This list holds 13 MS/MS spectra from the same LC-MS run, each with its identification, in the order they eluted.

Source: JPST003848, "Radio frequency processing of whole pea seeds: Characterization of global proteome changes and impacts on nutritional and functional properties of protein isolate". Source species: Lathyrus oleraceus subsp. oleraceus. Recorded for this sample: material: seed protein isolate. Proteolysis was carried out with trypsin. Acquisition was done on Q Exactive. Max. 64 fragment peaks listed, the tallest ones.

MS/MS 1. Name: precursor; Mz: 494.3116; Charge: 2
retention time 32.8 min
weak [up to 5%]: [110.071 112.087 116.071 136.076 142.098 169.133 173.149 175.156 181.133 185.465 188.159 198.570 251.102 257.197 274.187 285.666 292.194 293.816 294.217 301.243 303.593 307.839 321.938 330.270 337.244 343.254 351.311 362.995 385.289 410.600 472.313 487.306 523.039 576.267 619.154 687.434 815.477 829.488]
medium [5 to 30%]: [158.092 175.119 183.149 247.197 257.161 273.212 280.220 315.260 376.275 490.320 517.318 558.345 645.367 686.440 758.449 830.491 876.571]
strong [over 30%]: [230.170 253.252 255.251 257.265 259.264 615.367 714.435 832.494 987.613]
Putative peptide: (tmt)-IGSAGVVR [confident, 98%]
Mods: a TMT 6/10/11-plex tag on the N-terminus
Formula: C40[13C]4H79N12[15N]O12
Monoisotopic mass: 986.6076 Da
Annotated peaks: 112.087 is Imm-R-NH3, 158.092 is y1-NH3, 175.119 is y1, 230.170 is tag ion, 257.161 is y2-NH3, 274.187 is y2, 315.260 is a1, 343.254 is b1, 487.306 is b3, 558.345 is b4, 615.367 is b5, 645.367 is y7, 686.440 is a6, 714.435 is b6, 987.613 is precursor

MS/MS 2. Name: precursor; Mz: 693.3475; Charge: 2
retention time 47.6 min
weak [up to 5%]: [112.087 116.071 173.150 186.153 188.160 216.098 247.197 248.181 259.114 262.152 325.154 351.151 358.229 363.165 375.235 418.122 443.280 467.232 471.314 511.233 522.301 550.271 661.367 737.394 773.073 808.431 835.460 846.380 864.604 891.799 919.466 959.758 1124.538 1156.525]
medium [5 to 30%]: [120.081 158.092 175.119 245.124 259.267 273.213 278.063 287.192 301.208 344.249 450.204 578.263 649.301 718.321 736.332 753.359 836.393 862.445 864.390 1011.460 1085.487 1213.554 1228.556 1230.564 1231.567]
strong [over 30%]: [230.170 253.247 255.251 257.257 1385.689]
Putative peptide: [+229.1629]-AC[+45.9877]QASQFISR [fairly confident, 90%]
Taxon: Pisum sativum
Annotated peaks: 112.087 is Imm-R-NH3, 120.081 is Imm-F, 158.092 is y1-NH3, 175.119 is y1, 230.170 is tag ion, 245.124 is y2-NH3, 262.152 is y2, 273.213 is a1, 301.208 is b1, 363.165 is int. SQF, 375.235 is y3, 450.204 is b2, 522.301 is y4, 550.271 is a3, 578.263 is b3, 649.301 is b4, 718.321 is b5-H2O, 736.332 is b5, 737.394 is y6, 808.431 is y7, 836.393 is a6, 846.380 is b6-H2O, 864.390 is b6, 919.466 is y8-NH3, 1011.460 is b7, 1085.487 is y9, 1124.538 is b8, 1385.689 is precursor

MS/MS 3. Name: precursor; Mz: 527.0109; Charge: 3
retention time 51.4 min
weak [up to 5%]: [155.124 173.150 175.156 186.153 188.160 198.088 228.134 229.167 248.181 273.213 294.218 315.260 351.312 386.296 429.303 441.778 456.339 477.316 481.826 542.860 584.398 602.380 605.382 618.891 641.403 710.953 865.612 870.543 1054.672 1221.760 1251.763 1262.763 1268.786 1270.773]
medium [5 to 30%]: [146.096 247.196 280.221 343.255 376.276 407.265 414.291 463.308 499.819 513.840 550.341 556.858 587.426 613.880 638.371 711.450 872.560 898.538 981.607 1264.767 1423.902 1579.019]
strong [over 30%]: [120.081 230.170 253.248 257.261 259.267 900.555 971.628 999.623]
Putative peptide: (tmt)-LLQK(tmt)FDK(tmt) [fairly confident, 90%]
Mods: a TMT 6/10/11-plex tag on the N-terminus, a TMT 6/10/11-plex tag on K4 and a TMT 6/10/11-plex tag on K7
Formula: C66[13C]12H130N13[15N]3O17
Monoisotopic mass: 1578.0113 Da
Annotated peaks: 120.081 is Imm-F, 230.170 is tag ion, 315.260 is a1, 343.255 is b1, 376.276 is y1, 456.339 is b2, 584.398 is b3, 602.380 is b6++, 618.891 is y6++, 638.371 is y3, 1579.019 is precursor

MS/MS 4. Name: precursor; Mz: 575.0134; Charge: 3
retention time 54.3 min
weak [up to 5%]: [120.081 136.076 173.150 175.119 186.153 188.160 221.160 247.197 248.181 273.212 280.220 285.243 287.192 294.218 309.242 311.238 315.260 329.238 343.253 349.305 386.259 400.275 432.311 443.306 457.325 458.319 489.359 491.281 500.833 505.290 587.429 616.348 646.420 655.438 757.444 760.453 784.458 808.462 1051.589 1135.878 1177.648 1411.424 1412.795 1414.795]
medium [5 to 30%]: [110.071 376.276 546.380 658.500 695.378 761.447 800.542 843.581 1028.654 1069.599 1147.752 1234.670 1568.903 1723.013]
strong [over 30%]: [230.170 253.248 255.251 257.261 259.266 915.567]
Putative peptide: [+229.1629]-K[+229.1629]VNDLC[+45.9877]GIK[+229.1629] [fairly confident, 90%]
Taxon: Pisum sativum
Annotated peaks: 230.170 is tag ion, 294.218 is b1++, 376.276 is y1, 489.359 is y2, 546.380 is y3, 587.429 is b1, 658.500 is a2, 695.378 is y4, 800.542 is b3, 808.462 is y5, 915.567 is b4, 1028.654 is b5, 1177.648 is b6, 1234.670 is b7, 1723.013 is precursor

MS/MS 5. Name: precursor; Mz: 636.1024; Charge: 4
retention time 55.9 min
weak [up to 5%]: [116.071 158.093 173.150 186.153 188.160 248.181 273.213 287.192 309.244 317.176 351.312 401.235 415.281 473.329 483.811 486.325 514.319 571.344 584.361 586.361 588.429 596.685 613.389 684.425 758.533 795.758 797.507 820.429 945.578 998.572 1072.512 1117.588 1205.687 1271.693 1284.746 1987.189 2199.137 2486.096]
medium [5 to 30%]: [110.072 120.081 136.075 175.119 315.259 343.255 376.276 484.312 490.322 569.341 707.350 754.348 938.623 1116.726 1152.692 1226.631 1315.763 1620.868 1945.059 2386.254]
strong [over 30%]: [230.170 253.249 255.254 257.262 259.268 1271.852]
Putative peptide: [+229.1629]-LFC[+45.9877]DK[+229.1629]DYPEK[+229.1629]PPTVR [fairly confident, 90%]
Taxon: Pisum sativum
Annotated peaks: 120.081 is Imm-F, 136.075 is Imm-Y, 158.093 is y1-NH3, 175.119 is y1, 230.170 is tag ion, 315.259 is a1, 343.255 is b1, 490.322 is b2, 569.341 is y5, 596.685 is y11+++, 754.348 is b4, 1152.692 is y8, 1226.631 is b6, 1315.763 is y9, 2199.137 is y14
Probably co-isolated: (tmt)-GNIVALVK(tmt) [z=2] - 376.276 is y1, 401.235 is b2, 514.319 is b3, 588.429 is y3, 613.389 is b4, 684.425 is b5, 758.533 is y5, 797.507 is b6

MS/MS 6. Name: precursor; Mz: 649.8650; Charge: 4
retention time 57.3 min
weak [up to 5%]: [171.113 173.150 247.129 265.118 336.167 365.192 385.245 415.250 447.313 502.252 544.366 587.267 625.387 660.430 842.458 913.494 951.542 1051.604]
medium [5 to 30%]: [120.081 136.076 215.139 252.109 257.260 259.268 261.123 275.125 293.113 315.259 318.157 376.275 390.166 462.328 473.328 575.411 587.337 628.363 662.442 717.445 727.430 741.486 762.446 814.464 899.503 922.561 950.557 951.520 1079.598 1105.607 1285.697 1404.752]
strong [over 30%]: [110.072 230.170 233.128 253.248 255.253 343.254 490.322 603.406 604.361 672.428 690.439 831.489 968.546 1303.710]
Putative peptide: (tmt)-LFLSPYELTPTHHNINNK(tmt) [confident, 99%]
Mods: a TMT 6/10/11-plex tag on the N-terminus and a TMT 6/10/11-plex tag on K18
Formula: C114[13C]8H188N28[15N]2O32
Monoisotopic mass: 2595.4215 Da
Taxon: Pisum sativum
Annotated peaks: 110.072 is Imm-H, 120.081 is Imm-F, 136.076 is Imm-Y, 215.139 is int. LT, 230.170 is tag ion, 233.128 is int. PY-CO, 247.129 is int. HH-CO, 252.109 is int. HN, 261.123 is int. PY, 265.118 is int. YE-CO, 275.125 is int. HH, 293.113 is int. YE, 315.259 is a1, 318.157 is int. PTH-H2O, 336.167 is int. PTH, 343.254 is b1, 365.192 is int. HNI, 376.275 is y1, 390.166 is int. PYE, 462.328 is a2, 490.322 is b2, 502.252 is int. HHNI, 575.411 is a3, 587.267 is int. PTHHN, 587.337 is y3-NH3, 603.406 is b3, 604.361 is y3, 662.442 is a4, 672.428 is b4-H2O, 690.439 is b4, 717.445 is y4, 814.464 is y5-NH3, 831.489 is y5, 922.561 is a6, 950.557 is b6, 951.520 is y6-NH3, 968.546 is y6, 1051.604 is a7, 1079.598 is b7, 1105.607 is y7, 1285.697 is y9-H2O, 1303.710 is y9, 1404.752 is y10

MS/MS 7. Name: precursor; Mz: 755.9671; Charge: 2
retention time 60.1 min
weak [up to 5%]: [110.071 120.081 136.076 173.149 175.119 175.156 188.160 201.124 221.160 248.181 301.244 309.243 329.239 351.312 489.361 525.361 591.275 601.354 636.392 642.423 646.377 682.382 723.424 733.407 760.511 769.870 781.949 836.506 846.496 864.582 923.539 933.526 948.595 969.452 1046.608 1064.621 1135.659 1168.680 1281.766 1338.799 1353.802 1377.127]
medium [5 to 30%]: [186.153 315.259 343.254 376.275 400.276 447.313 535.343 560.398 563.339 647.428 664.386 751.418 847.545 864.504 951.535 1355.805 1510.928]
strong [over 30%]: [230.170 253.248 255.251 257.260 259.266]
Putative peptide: (tmt)-LGYTSLSLAK(tmt) [confident, 99%]
Mods: a TMT 6/10/11-plex tag on the N-terminus and a TMT 6/10/11-plex tag on K10
Formula: C64[13C]8H121N13[15N]2O19
Monoisotopic mass: 1509.9172 Da
Taxon: Pisum sativum
Annotated peaks: 136.076 is Imm-Y, 230.170 is tag ion, 315.259 is a1, 343.254 is b1, 376.275 is y1, 400.276 is b2, 447.313 is y2, 535.343 is a3, 560.398 is y3, 563.339 is b3, 636.392 is a4, 646.377 is b4-H2O, 647.428 is y4, 664.386 is b4, 723.424 is a5, 733.407 is b5-H2O, 751.418 is b5, 760.511 is y5, 836.506 is a6, 846.496 is b6-H2O, 847.545 is y6, 864.504 is b6, 923.539 is a7, 933.526 is b7-H2O, 948.595 is y7, 951.535 is b7, 1046.608 is b8-H2O, 1064.621 is b8, 1135.659 is b9, 1168.680 is y9, 1510.928 is precursor

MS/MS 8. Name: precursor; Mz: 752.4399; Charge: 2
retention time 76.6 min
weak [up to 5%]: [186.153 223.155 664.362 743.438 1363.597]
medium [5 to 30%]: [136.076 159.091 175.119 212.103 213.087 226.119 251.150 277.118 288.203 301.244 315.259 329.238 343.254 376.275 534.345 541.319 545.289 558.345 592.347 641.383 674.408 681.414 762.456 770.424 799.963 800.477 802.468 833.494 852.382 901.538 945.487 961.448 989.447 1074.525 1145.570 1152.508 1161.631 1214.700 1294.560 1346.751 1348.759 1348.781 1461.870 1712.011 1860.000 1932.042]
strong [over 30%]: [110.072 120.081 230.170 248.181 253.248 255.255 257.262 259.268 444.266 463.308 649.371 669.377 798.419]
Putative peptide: (tmt)-ISMLQVVSELR [fairly confident, 90%]
Mods: a TMT 6/10/11-plex tag on the N-terminus
Formula: C63[13C]4H119N16[15N]O19S
Monoisotopic mass: 1502.8693 Da
Taxon: Pisum sativum
Annotated peaks: 175.119 is y1, 230.170 is tag ion, 288.203 is y2, 315.259 is a1, 343.254 is b1, 674.408 is b4, 743.438 is precursor-H2O++, 802.468 is b5, 901.538 is b6, 1161.631 is y10

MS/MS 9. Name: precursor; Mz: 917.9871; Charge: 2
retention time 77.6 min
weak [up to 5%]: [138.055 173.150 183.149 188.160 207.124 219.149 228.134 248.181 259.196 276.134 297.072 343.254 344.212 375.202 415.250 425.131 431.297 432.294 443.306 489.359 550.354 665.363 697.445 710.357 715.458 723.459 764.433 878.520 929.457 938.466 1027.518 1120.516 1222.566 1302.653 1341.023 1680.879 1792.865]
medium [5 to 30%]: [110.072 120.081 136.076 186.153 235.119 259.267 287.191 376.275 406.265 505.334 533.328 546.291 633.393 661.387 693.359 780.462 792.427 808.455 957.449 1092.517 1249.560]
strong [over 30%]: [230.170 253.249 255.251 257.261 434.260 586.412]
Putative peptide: [+229.1629]-GFVQFC[+45.9877]YEPIK[+229.1629] [fairly confident, 90%]
Annotated peaks: 120.081 is Imm-F, 136.076 is Imm-Y, 230.170 is tag ion, 259.196 is a1, 287.191 is b1, 375.202 is int. FVQ, 376.275 is y1, 406.265 is a2, 425.131 is int. QFC[+45.9877], 434.260 is b2, 489.359 is y2, 505.334 is a3, 533.328 is b3, 586.412 is y3, 633.393 is a4, 661.387 is b4, 697.445 is y4-H2O, 715.458 is y4, 780.462 is a5, 808.455 is b5, 878.520 is y5, 929.457 is a6, 957.449 is b6, 1027.518 is y6, 1092.517 is a7, 1120.516 is b7, 1249.560 is b8, 1302.653 is y8
Probably co-isolated: (tmt)-NAMFVPHYNLNANSIIYALK(tmt) [z=3] - 415.250 is b2, 546.291 is b3, 693.359 is b4, 723.459 is y4, 792.427 is b5

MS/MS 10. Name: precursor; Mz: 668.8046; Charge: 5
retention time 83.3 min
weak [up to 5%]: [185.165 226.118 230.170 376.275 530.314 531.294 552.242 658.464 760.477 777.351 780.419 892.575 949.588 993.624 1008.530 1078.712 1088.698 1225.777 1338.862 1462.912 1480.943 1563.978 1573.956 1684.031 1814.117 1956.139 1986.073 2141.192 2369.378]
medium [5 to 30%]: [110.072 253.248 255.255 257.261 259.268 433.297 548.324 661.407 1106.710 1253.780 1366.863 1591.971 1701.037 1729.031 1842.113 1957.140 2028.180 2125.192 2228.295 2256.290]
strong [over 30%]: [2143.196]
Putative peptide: (tmt)-AK(tmt)PHTIFLPQHIDADLILVVLNGK(tmt) [fairly confident, 90%]
Mods: a TMT 6/10/11-plex tag on the N-terminus, a TMT 6/10/11-plex tag on K2 and a TMT 6/10/11-plex tag on K24
Formula: C148[13C]12H262N35[15N]3O38
Monoisotopic mass: 3339.0051 Da
Annotated peaks: 110.072 is Imm-H, 226.118 is int. PQ, 230.170 is tag ion, 376.275 is y1, 433.297 is y2, 530.314 is y3-NH3, 658.464 is b2, 892.575 is b4, 993.624 is b5, 1078.712 is a6, 1088.698 is b6-H2O, 1106.710 is b6, 1225.777 is a7, 1253.780 is b7, 1338.862 is a8, 1366.863 is b8, 1563.978 is a10, 1573.956 is b10-H2O, 1591.971 is b10, 1701.037 is a11, 1729.031 is b11, 1814.117 is a12, 1842.113 is b12, 1956.139 is y16-H2O, 1957.140 is b13, 2028.180 is b14, 2125.192 is b15-H2O, 2143.196 is b15, 2228.295 is a16, 2256.290 is b16, 2369.378 is b17

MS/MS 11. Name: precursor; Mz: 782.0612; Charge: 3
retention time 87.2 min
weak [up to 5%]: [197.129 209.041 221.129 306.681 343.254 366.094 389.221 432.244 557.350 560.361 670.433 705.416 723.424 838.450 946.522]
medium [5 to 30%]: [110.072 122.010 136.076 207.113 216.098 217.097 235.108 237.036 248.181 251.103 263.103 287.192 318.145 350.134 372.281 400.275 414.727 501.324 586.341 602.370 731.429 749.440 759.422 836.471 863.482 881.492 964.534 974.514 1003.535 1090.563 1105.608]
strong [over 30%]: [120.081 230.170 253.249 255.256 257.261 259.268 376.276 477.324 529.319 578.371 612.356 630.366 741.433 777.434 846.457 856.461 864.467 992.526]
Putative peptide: [+229.1629]-GLETFSQLC[+45.9877]SFDYTTK[+229.1629] [fairly confident, 90%]
Taxon: Pisum sativum
Annotated peaks: 120.081 is Imm-F, 136.076 is Imm-Y, 207.113 is int. FS-CO, 209.041 is int. C[+45.9877]S-CO, 216.098 is int. SQ, 217.097 is int. FS-H2O, 230.170 is tag ion, 235.108 is int. FS, 237.036 is int. C[+45.9877]S, 263.103 is int. FD, 287.192 is b1, 350.134 is int. SFD, 372.281 is a2, 376.276 is y1, 400.275 is b2, 477.324 is y2, 501.324 is a3, 529.319 is b3, 560.361 is y3-H2O, 578.371 is y3, 602.370 is a4, 612.356 is b4-H2O, 630.366 is b4, 723.424 is y4-H2O, 741.433 is y4, 749.440 is a5, 759.422 is b5-H2O, 777.434 is b5, 836.471 is a6, 838.450 is y5-H2O, 846.457 is b6-H2O, 856.461 is y5, 864.467 is b6, 964.534 is a7, 974.514 is b7-H2O, 992.526 is b7, 1003.535 is y6, 1090.563 is y7, 1105.608 is b8

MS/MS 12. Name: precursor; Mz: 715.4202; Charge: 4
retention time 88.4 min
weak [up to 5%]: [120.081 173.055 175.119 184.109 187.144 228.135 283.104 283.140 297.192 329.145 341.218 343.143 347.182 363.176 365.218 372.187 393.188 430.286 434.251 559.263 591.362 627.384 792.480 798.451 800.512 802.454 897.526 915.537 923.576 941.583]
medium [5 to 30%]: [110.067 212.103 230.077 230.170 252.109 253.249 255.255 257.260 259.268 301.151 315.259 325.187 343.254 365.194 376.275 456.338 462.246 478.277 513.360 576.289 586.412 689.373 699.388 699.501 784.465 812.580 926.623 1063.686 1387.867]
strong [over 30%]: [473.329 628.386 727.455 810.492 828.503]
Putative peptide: (tmt)-LLGDVTIADGGVMPNIHNLLLPK(tmt) [confident, 99%]
Mods: a TMT 6/10/11-plex tag on the N-terminus and a TMT 6/10/11-plex tag on K23
Formula: C124[13C]8H222N30[15N]2O35S
Monoisotopic mass: 2857.6505 Da
Annotated peaks: 173.055 is int. GD, 184.109 is int. PN-CO, 212.103 is int. PN, 228.135 is int. NI, 230.077 is int. DGG, 230.170 is tag ion, 252.109 is int. HN, 315.259 is a1, 325.187 is int. PNI, 329.145 is int. DGGV, 341.218 is int. NLL, 343.143 is int. MPN, 343.254 is b1, 365.194 is int. NIH, 376.275 is y1, 456.338 is b2, 462.246 is int. PNIH, 473.329 is y2, 478.277 is int. IHNL, 513.360 is b3, 576.289 is int. PNIHN, 586.412 is y3, 628.386 is b4, 689.373 is int. PNIHNL, 699.501 is y4, 727.455 is b5, 800.512 is a6, 810.492 is b6-H2O, 812.580 is y5, 828.503 is b6, 923.576 is b7-H2O, 926.623 is y6, 941.583 is b7, 1063.686 is y7, 1387.867 is y10

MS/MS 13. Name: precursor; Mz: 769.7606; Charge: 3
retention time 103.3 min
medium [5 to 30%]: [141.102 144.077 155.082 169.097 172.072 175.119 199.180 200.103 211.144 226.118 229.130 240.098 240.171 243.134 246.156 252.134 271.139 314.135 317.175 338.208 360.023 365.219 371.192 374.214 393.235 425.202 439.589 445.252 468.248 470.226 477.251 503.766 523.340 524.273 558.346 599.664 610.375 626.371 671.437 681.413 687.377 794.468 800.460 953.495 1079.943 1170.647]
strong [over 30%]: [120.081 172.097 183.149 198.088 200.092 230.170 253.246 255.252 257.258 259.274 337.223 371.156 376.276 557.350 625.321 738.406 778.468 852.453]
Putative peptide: (tmt)-YMTINTAIEQLLEIAQAR [confident, 99%]
Mods: a TMT 6/10/11-plex tag on the N-terminus
Formula: C99[13C]4H172N25[15N]O31S
Monoisotopic mass: 2306.2507 Da
Taxon: Pisum sativum
Annotated peaks: 175.119 is y1, 229.130 is y2-NH3, 230.170 is tag ion, 246.156 is y2, 271.139 is int. AQA, 371.192 is int. IEQ, 374.214 is y3, 393.235 is b1, 445.252 is y4, 524.273 is b2, 625.321 is b3, 687.377 is y6, 738.406 is b4, 800.460 is y7, 852.453 is b5, 953.495 is b6, 1170.647 is y10